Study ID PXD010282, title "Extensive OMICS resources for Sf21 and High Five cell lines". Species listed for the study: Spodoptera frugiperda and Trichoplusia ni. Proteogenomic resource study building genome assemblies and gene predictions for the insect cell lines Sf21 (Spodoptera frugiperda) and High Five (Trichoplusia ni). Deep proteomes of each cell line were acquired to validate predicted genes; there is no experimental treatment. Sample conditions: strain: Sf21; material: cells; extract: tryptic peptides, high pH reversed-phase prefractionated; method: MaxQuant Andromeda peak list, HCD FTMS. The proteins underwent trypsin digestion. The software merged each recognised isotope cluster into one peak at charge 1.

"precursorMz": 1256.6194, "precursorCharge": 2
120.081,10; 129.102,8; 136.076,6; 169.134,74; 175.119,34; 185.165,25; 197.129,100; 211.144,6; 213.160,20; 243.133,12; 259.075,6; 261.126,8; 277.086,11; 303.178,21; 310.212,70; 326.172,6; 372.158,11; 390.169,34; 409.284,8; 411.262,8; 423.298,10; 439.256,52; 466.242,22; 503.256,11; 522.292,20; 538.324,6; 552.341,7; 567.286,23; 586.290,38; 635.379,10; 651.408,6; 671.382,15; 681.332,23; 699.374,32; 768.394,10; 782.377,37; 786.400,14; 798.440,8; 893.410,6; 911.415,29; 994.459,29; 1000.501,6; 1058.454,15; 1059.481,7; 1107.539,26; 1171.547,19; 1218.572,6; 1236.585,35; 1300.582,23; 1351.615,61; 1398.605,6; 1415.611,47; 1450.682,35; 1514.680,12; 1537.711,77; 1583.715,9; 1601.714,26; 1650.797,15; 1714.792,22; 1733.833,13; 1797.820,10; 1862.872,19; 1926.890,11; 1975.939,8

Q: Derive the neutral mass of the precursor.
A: Computed: 2511.224 Da. Method: (m/z − 1.00728) × 2.

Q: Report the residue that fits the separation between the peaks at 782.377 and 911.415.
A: The peaks are 129.038 apart, matching glutamate (E) with residue mass 129.043.

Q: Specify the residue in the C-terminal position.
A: It is arginine (R).

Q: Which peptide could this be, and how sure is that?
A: LVPVLEM[Oxidation]LSVDELM[Oxidation]ETNTYQR
Match confidence: very high
Competing matches: none

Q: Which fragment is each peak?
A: 136.08 = Y immonium, 175.12 = y1, 185.17 = a2, 213.16 = b2, 303.18 = y2, 310.21 = b3, 372.16 = LEM[Oxidation]-H2O internal, 390.17 = LEM[Oxidation] internal, 409.28 = b4, 439.26 = PVLE internal, 466.24 = y3, 503.26 = LEM[Oxidation]L internal, 567.29 = y4, 586.29 = PVLEM[Oxidation] internal, 651.41 = b6, 681.33 = y5, 699.37 = PVLEM[Oxidation]L internal, 782.38 = y6, 798.44 = b7, 893.41 = y7-H2O, 911.42 = y7, 994.46 = y8-CH4SO, 1058.45 = y8, 1107.54 = y9-CH4SO, 1171.55 = y9, 1236.59 = y10-CH4SO, 1300.58 = y10, 1351.62 = y11-CH4SO, 1415.61 = y11, 1450.68 = y12-CH4SO, 1514.68 = y12, 1537.71 = y13-CH4SO, 1583.72 = y13-H2O, 1601.71 = y13, 1650.80 = y14-CH4SO, 1714.79 = y14

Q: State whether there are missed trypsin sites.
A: Missed sites: 0.